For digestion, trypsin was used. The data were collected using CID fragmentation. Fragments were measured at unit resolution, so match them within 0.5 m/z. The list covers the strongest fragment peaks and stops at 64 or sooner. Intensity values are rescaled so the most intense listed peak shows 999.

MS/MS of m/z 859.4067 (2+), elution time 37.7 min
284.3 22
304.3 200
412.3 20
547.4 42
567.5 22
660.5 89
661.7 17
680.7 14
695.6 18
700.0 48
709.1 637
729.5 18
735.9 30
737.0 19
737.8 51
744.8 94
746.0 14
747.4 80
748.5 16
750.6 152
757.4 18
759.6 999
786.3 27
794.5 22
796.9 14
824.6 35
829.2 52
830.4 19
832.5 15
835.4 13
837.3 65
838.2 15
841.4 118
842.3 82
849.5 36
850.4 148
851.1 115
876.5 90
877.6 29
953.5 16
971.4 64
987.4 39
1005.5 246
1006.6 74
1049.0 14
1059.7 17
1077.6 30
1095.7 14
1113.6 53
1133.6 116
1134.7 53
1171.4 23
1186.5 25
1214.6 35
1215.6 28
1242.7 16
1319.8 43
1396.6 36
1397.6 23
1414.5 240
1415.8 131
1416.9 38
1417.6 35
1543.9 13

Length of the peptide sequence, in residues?
The peptide has 14 residues.

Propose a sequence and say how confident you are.
AETPWKEESIQDER (0.99)

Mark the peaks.
b3-H2O	284.3
y2	304.3
y4	547.4
y5	660.5
y11++	709.1
y6	747.4
y6 isotope	748.5
y12-H2O++	750.6
y12++	759.6
precursor-H2O++	850.4
y7	876.5
y7 isotope	877.6
b8	971.4
y8-H2O	987.4
y8	1005.5
y8 isotope	1006.6
y9	1133.6
y9 isotope	1134.7
y10	1319.8
b12-H2O	1396.6
b12	1414.5

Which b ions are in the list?
b8 and b12.

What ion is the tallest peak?
The peak at m/z 759.6 is the ion y12++, which here means the last 12 residues (TPWKEESIQDER), charge 2+.